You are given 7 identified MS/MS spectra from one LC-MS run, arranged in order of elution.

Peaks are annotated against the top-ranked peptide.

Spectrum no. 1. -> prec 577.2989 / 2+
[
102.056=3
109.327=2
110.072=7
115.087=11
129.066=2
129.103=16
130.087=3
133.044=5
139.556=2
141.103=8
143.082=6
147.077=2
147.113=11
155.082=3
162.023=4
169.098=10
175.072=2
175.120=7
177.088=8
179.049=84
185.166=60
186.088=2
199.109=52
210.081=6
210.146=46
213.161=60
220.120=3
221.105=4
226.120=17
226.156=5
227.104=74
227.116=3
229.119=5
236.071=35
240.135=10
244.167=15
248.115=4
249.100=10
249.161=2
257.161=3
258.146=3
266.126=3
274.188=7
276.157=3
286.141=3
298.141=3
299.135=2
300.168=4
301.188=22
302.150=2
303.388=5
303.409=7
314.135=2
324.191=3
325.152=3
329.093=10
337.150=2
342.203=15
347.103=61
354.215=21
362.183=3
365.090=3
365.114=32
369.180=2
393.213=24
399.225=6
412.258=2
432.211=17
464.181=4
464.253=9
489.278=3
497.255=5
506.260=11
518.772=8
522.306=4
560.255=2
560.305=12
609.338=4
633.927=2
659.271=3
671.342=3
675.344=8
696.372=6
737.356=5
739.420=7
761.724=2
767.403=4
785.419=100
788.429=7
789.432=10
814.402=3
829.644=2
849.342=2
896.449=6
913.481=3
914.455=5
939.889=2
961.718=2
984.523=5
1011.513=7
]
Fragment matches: 177.088 y2+, 432.211 y5+, 560.305 y6+, 785.419 y8+, 393.213 y8++, 914.455 y9+, 1011.513 y10+, 506.260 y10++, 143.082 b2+, 240.135 b3+, 369.180 b4+, 671.342 y7-NH3+, 767.403 y8-H2O+, 896.449 y9-H2O+, 497.255 y10-H2O++, 115.087 a2+, 298.141 int. APE, 354.215 int. PQK, 522.306 int. PQKPA, 609.338 int. PQKPAS, 102.056 imm(E)
Best candidate: AAPEPQKPASSA (prob. 99%)
Mods: none; Share of listed intensity explained: 23%; Backbone bonds with an ion: 6 of 11; Protein match: MICOS complex subunit (Mic26-27, Q9VEY5)

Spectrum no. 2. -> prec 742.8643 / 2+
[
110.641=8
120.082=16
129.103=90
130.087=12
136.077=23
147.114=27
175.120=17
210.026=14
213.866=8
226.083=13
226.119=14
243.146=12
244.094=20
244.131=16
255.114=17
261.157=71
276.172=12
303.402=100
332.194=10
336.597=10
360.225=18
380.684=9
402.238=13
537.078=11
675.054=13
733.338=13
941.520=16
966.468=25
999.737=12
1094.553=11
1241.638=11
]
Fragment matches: 147.114 y1+, 261.157 y2+, 360.225 y3+, 966.468 y8+, 1241.638 y10+, 244.094 b2+, 129.103 y1-H2O+, 130.087 y1-NH3+, 243.146 y2-H2O+, 244.131 y2-NH3+, 226.083 b2-H2O+, 120.082 imm(F), 136.077 imm(Y)
Best candidate: ENFKNNNTYVNK (prob. 99%)
Mods: none; Share of listed intensity explained: 54%; Backbone bonds with an ion: 5 of 11

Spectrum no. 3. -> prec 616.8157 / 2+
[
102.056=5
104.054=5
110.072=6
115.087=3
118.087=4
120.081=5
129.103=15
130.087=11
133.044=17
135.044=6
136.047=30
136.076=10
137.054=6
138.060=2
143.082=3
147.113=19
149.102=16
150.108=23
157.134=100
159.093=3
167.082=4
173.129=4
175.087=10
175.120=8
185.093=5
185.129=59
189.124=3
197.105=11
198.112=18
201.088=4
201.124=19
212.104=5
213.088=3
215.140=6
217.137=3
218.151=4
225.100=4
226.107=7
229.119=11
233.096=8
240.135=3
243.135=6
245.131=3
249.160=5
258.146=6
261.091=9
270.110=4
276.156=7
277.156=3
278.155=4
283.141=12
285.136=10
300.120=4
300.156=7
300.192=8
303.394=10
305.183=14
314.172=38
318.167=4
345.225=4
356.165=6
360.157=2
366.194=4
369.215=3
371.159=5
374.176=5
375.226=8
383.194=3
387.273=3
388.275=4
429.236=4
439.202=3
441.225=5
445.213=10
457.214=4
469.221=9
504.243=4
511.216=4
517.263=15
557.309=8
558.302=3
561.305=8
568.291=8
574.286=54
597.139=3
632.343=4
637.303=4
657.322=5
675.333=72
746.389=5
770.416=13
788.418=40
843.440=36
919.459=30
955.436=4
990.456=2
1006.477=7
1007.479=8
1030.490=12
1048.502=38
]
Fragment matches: 147.113 y1+, 218.151 y2+, 305.183 y3+, 517.263 y5+, 574.286 y6+, 675.333 y7+, 788.418 y8+, 919.459 y9+, 1048.502 y10+, 185.129 b2+, 314.172 b3+, 445.213 b4+, 558.302 b5+, 129.103 y1-H2O+, 130.087 y1-NH3+, 201.124 y2-NH3+, 657.322 y7-H2O+, 1030.490 y10-H2O+, 157.134 a2+, 185.093 int. PD-CO, 213.088 int. PD, 215.140 int. LT, 217.137 int. ML-CO, 233.096 int. EM-CO, 243.135 int. IE, 245.131 int. ML, 261.091 int. EM, 270.110 int. GPD, 300.120 int. PDS, 356.165 int. IEM-H2O, 369.215 int. LTGP, 371.159 int. TGPD, 374.176 int. IEM, 102.056 imm(E), 104.054 imm(M)
Best candidate: AIEMLTGPDSAK (prob. 99%)
Mods: none; Share of listed intensity explained: 57%; Backbone bonds with an ion: 9 of 11; Protein match: Hydroxysteroid dehydrogenase-like protein 2 (Hsdl2, Q9VB10)

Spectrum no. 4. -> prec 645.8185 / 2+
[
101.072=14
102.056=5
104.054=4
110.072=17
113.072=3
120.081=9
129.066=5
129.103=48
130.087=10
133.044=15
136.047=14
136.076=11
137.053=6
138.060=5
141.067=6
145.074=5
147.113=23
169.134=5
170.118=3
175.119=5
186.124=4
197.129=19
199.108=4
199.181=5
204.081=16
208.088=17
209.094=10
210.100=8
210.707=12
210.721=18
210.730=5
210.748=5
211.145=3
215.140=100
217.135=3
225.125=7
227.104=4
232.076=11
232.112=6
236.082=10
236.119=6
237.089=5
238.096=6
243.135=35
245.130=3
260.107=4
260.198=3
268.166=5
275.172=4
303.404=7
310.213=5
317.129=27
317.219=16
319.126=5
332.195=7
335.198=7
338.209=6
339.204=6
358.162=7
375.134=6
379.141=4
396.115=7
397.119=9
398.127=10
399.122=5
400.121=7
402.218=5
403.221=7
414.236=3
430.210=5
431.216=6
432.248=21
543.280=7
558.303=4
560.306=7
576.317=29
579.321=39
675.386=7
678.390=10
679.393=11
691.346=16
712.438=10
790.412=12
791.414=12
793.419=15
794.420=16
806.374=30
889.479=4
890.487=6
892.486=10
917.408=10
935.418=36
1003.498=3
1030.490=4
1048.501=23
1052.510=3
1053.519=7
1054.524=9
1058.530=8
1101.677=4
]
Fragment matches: 147.113 y1+, 260.198 y2+, 317.219 y3+, 432.248 y4+, 560.306 y5+, 691.346 y6+, 806.374 y7+, 935.418 y8+, 1048.501 y9+, 243.135 b2+, 129.103 y1-H2O+, 130.087 y1-NH3+, 414.236 y4-H2O+, 543.280 y5-NH3+, 917.408 y8-H2O+, 1030.490 y9-H2O+, 225.125 b2-H2O+, 338.209 b3-H2O+, 102.056 a1+, 215.140 a2+, 358.162 int. IED, 375.134 int. DMQ, 101.072 imm(Q), 104.054 imm(M)
Best candidate: EIIEDMQN(deam)GIK (prob. 99%)
Mods: deamidation on N8; Share of listed intensity explained: 40%; Backbone bonds with an ion: 9 of 10; Protein match: LP03547p (Srlp, Q9VG69)

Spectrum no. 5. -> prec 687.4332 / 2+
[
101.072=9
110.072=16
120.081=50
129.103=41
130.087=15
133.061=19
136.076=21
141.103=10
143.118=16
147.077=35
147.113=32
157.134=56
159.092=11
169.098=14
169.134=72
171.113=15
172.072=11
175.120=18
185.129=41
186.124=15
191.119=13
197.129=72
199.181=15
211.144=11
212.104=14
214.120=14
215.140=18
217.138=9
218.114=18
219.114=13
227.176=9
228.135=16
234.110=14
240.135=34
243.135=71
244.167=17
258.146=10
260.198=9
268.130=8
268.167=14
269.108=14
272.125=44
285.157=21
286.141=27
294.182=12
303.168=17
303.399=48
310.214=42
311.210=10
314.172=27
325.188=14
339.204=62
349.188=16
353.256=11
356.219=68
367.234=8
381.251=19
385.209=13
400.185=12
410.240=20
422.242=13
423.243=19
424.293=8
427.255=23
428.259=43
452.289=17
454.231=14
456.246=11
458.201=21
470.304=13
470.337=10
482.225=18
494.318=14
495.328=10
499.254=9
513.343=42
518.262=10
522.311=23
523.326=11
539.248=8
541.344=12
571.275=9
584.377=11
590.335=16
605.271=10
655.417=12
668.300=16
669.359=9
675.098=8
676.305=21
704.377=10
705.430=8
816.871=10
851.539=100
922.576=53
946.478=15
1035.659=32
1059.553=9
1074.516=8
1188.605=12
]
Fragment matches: 147.113 y1+, 513.343 y5+, 584.377 y6+, 655.417 y7+, 851.539 y9+, 922.576 y10+, 1035.659 y11+, 240.135 b3+, 339.204 b4+, 452.289 b5+, 523.326 b6+, 129.103 y1-H2O+, 130.087 y1-NH3+, 311.210 a4+, 424.293 a5+, 495.328 a6+
Best candidate: AAPVIAPVAAPVVAK (prob. 99%)
Mods: none; Share of listed intensity explained: 23%; Backbone bonds with an ion: 8 of 14

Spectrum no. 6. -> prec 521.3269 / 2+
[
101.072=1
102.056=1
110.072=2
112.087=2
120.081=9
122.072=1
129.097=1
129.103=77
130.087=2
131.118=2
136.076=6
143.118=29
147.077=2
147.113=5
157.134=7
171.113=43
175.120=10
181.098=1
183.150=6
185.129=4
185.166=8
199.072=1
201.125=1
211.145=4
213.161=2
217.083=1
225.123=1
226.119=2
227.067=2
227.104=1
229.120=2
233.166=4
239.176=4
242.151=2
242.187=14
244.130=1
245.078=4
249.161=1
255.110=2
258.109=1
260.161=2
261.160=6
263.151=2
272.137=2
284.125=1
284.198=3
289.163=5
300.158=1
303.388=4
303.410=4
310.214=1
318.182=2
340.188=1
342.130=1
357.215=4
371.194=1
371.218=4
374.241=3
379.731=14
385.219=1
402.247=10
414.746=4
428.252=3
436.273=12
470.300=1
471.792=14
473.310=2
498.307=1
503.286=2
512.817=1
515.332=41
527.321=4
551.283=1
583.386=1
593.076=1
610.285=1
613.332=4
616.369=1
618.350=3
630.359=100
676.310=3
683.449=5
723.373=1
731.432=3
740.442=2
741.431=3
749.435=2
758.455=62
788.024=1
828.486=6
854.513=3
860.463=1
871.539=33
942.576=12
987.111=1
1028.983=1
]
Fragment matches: 175.120 y1+, 289.163 y2+, 402.247 y3+, 515.332 y4+, 630.359 y5+, 758.455 y6+, 379.731 y6++, 871.539 y7+, 436.273 y7++, 942.576 y8+, 471.792 y8++, 171.113 b2+, 284.198 b3+, 527.321 b5+, 272.137 y2-NH3+, 385.219 y3-NH3+, 498.307 y4-NH3+, 613.332 y5-NH3+, 740.442 y6-H2O+, 741.431 y6-NH3+, 371.218 y6-NH3++, 854.513 y7-NH3+, 143.118 a2+, 512.817 precursor-NH3++, 157.134 int. AL-CO, 185.129 int. AL, 201.125 int. DL-CO, 229.120 int. DL, 242.187 int. LK, 244.130 int. KD, 357.215 int. LKD, 428.252 int. ALKD, 470.300 int. LKDL, 112.087 imm(R-NH3)
Best candidate: VALKDLLNR (prob. 99%)
Mods: none; Share of listed intensity explained: 66%; Backbone bonds with an ion: 8 of 8

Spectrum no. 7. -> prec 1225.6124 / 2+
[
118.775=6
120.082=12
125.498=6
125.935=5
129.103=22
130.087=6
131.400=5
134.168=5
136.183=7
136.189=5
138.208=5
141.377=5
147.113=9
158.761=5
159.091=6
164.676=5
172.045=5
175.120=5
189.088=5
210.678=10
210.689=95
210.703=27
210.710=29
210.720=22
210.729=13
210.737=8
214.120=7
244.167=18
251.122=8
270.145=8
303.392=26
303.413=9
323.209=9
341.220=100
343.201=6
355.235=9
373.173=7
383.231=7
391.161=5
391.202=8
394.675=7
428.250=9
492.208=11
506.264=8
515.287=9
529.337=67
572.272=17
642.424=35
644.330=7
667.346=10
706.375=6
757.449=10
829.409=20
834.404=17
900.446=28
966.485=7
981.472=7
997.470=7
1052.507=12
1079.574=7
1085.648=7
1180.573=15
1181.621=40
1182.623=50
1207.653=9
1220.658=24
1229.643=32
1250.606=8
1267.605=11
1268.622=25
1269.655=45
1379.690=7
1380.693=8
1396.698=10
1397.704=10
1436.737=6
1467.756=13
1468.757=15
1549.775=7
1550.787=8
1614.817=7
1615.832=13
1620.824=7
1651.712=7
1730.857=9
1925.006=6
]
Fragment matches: 147.113 y1+, 244.167 y2+, 341.220 y3+, 428.250 y4+, 515.287 y5+, 644.330 y6+, 829.409 y9+, 900.446 y10+, 1181.621 y13+, 1396.698 y15+, 1467.756 y16+, 1614.817 y17+, 343.201 b3+, 834.404 b7+, 981.472 b8+, 1052.507 b9+, 1180.573 b10+, 1267.605 b11+, 129.103 y1-H2O+, 130.087 y1-NH3+, 323.209 y3-H2O+, 1379.690 y15-NH3+, 391.161 int. FQD, 492.208 int. DTFQ, 120.082 imm(F), 1182.623 y13+ M+1, 1380.693 y15-NH3+ M+1, 1397.704 y15+ M+1, 1468.757 y16+ M+1, 1615.832 y17+ M+1
Best candidate: VKDTFQDFAQSPAIAGGAESSPPK with an M+2 precursor (prob. 99%)
Mods: none; Share of listed intensity explained: 40%; Backbone bonds with an ion: 14 of 23; Protein match: MICOS complex subunit MIC13 homolog QIL1 (QIL1, Q9VVH3)

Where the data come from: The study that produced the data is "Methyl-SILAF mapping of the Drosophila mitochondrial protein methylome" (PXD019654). Taxonomy: Drosophila melanogaster. Digestion of the proteins employed trypsin. The experiment used HCD for fragmentation.